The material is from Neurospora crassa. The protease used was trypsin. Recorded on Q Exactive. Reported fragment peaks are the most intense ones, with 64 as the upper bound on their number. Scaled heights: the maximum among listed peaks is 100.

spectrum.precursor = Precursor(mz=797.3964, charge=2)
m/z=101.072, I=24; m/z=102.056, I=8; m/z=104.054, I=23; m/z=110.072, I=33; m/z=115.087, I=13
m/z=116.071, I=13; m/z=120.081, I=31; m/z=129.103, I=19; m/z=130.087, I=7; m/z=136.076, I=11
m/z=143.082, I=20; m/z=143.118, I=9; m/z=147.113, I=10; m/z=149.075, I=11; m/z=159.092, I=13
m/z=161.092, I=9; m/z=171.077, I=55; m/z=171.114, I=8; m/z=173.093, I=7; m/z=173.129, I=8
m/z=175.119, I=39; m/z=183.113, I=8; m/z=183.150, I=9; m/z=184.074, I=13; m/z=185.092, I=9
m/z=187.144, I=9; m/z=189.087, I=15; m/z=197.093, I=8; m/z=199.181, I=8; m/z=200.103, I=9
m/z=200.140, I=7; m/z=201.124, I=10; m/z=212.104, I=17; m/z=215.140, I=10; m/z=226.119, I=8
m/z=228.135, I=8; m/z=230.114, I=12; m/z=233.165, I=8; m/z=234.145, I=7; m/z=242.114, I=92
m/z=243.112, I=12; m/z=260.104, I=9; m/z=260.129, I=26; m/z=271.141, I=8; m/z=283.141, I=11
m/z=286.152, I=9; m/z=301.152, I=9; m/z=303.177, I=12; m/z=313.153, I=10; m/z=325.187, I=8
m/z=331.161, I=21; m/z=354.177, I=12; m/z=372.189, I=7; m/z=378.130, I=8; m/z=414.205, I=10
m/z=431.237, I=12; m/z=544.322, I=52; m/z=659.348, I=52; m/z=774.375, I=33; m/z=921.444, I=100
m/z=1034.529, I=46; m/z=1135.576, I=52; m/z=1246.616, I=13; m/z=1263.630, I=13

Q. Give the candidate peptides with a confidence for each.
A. {"STAAQTIFDDLQQR": "99%"}

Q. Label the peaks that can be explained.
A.
| m/z | ion |
|---|---|
| 175.119 | y1 |
| 303.177 | y2 |
| 431.237 | y3 |
| 544.322 | y4 |
| 659.348 | y5 |
| 774.375 | y6 |
| 921.444 | y7 |
| 1034.529 | y8 |
| 1135.576 | y9 |
| 1263.630 | y10 |
| 189.087 | b2 |
| 331.161 | b4 |
| 286.152 | y2-NH3 |
| 1246.616 | y10-NH3 |
| 171.077 | b2-H2O |
| 242.114 | b3-H2O |
| 313.153 | b4-H2O |
| 161.092 | a2 |
| 115.087 | int(AA-CO) |
| 143.082 | int(AA) |
| 173.093 | int(TA) |
| 187.144 | int(TI-CO) |
| 200.103 | int(AQ) |
| 212.104 | int(QT-H2O) |
| 215.140 | int(TI) |
| 230.114 | int(QT) |
| 271.141 | int(AAQ) |
| 283.141 | int(AQT-H2O) |
| 301.152 | int(AQT) |
| 372.189 | int(TAAQ) |
| 378.130 | int(FDD) |
| 101.072 | immonium Q |
| 120.081 | immonium F |

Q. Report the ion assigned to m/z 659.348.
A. Ion y5 is the peak at m/z 659.348: the last 5 residues (DLQQR), charge 1+.

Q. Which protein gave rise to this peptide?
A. Trehalose phosphate synthase (NCU00793, Q7SFT8), residues 820 to 833.

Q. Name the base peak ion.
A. The peak at m/z 921.444 is the ion y7, which here means the last 7 residues (FDDLQQR), charge 1+.